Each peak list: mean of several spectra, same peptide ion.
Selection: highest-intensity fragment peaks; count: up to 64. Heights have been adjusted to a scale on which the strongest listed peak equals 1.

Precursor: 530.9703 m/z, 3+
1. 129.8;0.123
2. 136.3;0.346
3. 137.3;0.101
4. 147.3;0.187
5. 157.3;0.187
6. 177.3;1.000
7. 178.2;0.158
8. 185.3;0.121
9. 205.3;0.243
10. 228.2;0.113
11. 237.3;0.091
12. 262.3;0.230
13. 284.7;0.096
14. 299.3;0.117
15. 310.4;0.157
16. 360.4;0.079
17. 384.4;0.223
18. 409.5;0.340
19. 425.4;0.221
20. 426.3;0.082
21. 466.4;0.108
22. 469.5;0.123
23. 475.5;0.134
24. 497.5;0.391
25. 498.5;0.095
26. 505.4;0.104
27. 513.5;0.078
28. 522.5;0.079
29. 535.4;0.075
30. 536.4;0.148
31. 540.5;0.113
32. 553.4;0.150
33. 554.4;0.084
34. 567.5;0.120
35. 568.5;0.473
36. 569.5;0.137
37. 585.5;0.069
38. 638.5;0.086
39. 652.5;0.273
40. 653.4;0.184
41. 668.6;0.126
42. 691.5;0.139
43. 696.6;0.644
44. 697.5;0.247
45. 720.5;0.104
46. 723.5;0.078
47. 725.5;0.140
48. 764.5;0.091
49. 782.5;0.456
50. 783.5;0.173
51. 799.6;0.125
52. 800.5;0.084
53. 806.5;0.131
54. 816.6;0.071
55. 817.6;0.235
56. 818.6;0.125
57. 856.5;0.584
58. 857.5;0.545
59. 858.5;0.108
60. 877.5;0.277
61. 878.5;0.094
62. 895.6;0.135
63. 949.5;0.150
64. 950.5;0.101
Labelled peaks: y1 +K (147.3), y2 +Y (310.4), y3 +V (409.5), y3^2 (205.3), y4 +G (466.4), y5 +T (567.5), y6 +A (638.5), y7 +S (725.5), y8 +G (782.5), y9 +L (895.6), b3 +RVQ (384.4), b4 +L (497.5), b5 +A (568.5), b6 +Q (696.6), a2 (228.2), a4 (469.5), a5 (540.5), y13^2 or a6 (668.6), imm Y (136.3), b4 iso1 (498.5), b5 iso1 (569.5), b6 iso1 (697.5), y8 iso1 (783.5)
First choice: RVQLAQLGSATGVYK
Est. probability: 99%
PTMs: none
Elemental formula: C70H119N21O21
Share of listed intensity explained: 42%
Cleavages seen: 12 of 14

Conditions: Sample organism: Zea mays. Fragment ions were generated by HCD. Expect fragment mass errors of up to 0.5 m/z.